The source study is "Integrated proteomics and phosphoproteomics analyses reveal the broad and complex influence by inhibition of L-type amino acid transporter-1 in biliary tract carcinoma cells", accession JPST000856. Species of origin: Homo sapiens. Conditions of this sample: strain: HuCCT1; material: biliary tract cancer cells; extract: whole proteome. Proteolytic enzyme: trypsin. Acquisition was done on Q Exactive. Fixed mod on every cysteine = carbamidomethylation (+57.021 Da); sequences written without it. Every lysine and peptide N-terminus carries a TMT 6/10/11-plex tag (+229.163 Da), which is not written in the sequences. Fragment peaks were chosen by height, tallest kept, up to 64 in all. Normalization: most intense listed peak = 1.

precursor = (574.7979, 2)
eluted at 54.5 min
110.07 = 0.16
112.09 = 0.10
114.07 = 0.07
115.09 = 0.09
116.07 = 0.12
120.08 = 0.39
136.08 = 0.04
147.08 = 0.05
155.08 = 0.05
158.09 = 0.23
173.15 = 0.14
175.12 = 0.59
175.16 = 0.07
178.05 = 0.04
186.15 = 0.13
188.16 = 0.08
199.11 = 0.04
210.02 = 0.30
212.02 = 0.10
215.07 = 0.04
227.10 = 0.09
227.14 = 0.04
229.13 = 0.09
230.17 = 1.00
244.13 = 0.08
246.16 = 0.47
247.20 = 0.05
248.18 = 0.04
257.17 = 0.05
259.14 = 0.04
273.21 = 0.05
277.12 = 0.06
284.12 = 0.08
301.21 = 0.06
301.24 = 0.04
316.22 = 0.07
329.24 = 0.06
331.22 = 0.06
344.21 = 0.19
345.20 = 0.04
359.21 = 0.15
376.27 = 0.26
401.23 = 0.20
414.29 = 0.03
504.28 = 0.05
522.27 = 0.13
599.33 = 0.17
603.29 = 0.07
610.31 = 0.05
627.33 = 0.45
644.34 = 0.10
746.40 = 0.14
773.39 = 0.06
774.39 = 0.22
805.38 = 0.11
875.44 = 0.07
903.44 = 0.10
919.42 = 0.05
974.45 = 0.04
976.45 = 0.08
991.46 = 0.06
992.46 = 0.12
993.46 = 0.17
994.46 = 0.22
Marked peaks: 175.12 (y1), 246.16 (y2), 522.27 (y4), 805.38 (y7), 344.21 (b1), 401.23 (b2), 627.33 (b4), 774.39 (b5), 903.44 (b6), 158.09 (y1-17), 229.13 (y2-17), 610.31 (b4-17), 316.22 (a1), 599.33 (a4), 746.40 (a5), 875.44 (a6), 284.12 (int(GPE)), 112.09 (imm(R-17)), 120.08 (imm(F)), 230.17 (tag ion)
Interpretation: NGPEFEAR - 0.99
Elemental formula: C47[13C]4H78N13[15N]O16
Bonds covered: 6 of 7
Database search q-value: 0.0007
Species: Homo sapiens
Neutral mass: 1147.581 Da